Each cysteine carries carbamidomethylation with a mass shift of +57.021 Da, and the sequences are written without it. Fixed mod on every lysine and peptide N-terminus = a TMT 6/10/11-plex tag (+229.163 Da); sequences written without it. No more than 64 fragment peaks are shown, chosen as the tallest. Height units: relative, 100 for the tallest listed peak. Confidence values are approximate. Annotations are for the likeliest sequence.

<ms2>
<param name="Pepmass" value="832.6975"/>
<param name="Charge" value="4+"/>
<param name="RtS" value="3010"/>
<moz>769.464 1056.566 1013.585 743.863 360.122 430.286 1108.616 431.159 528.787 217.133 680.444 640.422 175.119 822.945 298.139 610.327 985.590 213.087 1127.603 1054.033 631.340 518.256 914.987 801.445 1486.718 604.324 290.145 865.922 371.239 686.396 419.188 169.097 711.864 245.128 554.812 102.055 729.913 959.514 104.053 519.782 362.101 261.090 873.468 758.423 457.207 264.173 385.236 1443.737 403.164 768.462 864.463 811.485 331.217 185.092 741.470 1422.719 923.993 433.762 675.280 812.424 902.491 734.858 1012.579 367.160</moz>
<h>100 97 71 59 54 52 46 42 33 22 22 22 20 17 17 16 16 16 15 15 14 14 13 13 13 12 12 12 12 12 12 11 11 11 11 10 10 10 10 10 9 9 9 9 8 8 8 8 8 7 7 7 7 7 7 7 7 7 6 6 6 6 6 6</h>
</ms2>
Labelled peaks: {"102.055": "imm. E", "104.053": "imm. M", "175.119": "y1", "298.139": "int PAE", "371.239": "y3", "554.812": "y10++", "680.444": "y6", "686.396": "b8++", "729.913": "b9++", "758.423": "b10++", "811.485": "y7", "822.945": "b11++", "864.463": "b12-H2O++", "873.468": "b12++", "914.987": "b13-H2O++", "923.993": "b13++", "1054.033": "b15++", "1108.616": "y10", "1422.719": "b22++"}
Peptide: KVEEALNESGETTMEIPAEMPVLPVR, secure, 99%
Mods: only the fixed ones
Molecular formula: C139[13C]8H245N33[15N]2O47S2
Share of listed intensity explained: 22%
Protein's organism: Oceanidesulfovibrio marinus
Stretches of unproven order: K1-E8, M14-E15, P17-E19, P21-V22, P24-V25

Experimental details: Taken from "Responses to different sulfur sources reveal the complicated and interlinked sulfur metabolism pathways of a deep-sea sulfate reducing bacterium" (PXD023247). Taxonomy: Oceanidesulfovibrio marinus. The digest was prepared with trypsin. Instrument = Q Exactive Plus; fragmentation = HCD.